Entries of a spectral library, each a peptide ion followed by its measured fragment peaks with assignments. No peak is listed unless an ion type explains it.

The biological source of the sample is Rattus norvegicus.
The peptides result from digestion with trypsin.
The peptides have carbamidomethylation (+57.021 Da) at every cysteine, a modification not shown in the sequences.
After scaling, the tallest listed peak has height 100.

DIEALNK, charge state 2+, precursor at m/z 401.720
<201.124, 100.0> [a2]
<86.097, 43.2> [imm(L/I)]
<129.102, 21.5> [y1-H2O]
<261.156, 19.8> [y2]
<201.087, 11.2> [EA internal]
<84.082, 6.7> [imm(K-NH3)]
<229.118, 6.6> [b2]
<574.318, 5.6> [y5]
<374.239, 4.7> [y3]
<244.130, 4.4> [y2-NH3]
<556.308, 3.9> [y5-H2O]
<445.278, 3.6> [y4]
<147.113, 3.0> [y1]
<228.134, 2.4> [LN internal]
<130.087, 2.3> [y1-NH3]
<357.214, 2.3> [y3-NH3]
<243.145, 2.0> [y2-H2O]
<102.055, 1.6> [imm(E)]
Confidence in the match: 99%